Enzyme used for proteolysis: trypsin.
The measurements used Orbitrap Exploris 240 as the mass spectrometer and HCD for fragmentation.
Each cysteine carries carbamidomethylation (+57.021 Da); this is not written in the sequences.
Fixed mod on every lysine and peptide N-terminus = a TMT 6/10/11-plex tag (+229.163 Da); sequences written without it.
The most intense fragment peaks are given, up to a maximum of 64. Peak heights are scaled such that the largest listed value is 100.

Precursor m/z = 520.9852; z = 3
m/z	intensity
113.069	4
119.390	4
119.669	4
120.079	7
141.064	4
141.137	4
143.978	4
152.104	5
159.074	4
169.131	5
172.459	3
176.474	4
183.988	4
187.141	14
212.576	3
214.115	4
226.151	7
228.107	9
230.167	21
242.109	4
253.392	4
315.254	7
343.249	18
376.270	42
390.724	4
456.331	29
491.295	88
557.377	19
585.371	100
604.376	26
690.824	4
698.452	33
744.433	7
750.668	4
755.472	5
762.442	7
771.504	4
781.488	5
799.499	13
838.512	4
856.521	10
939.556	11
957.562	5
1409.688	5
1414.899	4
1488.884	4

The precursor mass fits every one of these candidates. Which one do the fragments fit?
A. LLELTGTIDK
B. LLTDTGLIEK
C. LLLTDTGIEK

Answer: A

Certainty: 99%
Ion assignments:
* 376.270 = y1 +K
* 491.295 = y2 +D
* 604.376 = y3 +I
* 762.442 = y5 +GT
* 343.249 = b1 +L
* 456.331 = b2 +L
* 585.371 = b3 +E
* 698.452 = b4 +L
* 799.499 = b5 +T
* 856.521 = b6 +G
* 957.562 = b7 +T
* 744.433 = y5-H2O
* 781.488 = b5-H2O
* 838.512 = b6-H2O
* 939.556 = b7-H2O
* 315.254 = a1
* 557.377 = a3
* 771.504 = a5
* 141.064 = internal TG-H2O
* 159.074 = internal TG
* 230.167 = tag ion